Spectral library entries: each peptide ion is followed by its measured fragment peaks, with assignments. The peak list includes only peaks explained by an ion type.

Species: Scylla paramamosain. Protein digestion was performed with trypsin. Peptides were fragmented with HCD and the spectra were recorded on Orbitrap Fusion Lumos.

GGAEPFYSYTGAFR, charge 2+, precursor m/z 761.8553
102.055  27 = immonium E
112.087  11 = immonium R-NH3
115.050  11 = b2
120.081  100 = immonium F
136.076  76 = immonium Y
158.092  29 = a3
175.119  73 = y1
186.087  36 = b3
212.103  11 = internal TGA-H2O
230.114  17 = internal TGA
305.161  29 = y2-NH3
450.246  16 = y4
551.295  15 = y5
714.356  15 = y6
801.388  20 = y7
964.452  13 = y8
Estimated confidence: very high